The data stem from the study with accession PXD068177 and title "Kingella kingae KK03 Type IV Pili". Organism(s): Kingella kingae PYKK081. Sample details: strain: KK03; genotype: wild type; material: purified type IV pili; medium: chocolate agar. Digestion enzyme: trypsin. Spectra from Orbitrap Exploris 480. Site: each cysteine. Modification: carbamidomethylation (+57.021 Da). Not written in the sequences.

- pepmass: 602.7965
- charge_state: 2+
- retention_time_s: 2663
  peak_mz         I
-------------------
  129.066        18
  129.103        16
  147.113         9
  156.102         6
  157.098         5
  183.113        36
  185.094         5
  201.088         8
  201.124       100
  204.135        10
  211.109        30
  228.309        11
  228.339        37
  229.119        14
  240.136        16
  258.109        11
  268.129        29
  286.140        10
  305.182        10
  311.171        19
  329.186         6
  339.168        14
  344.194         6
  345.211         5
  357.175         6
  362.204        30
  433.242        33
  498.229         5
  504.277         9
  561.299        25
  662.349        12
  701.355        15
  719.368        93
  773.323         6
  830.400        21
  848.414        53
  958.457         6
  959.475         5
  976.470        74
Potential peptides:
- EVGAEGTGAAGTGK (very strong, 99%)
Mass error: +4.4 ppm
Species: Kingella kingae
Neutral mass: 1203.578 Da
Order not shown by the fragments: E1-V2
Peak labels: y1+ at 147.11, y2+ at 204.14, y3+ at 305.18, y4+ at 362.20, y5+ at 433.24, y6+ at 504.28, y7+ at 561.30, y8+ at 662.35, y9+ at 719.37, y10+ at 848.41, y12+ at 976.47, b2+ at 229.12, b3+ at 286.14, b4+ at 357.18, y1-H2O+ at 129.10, y4-H2O+ at 344.19, y9-H2O+ at 701.36, y10-H2O+ at 830.40, y12-H2O+ at 958.46, b2-H2O+ at 211.11, b3-H2O+ at 268.13, b4-H2O+ at 339.17, a2+ at 201.12, internal GA at 129.07, internal VG at 157.10, internal AE at 201.09, internal GAE at 258.11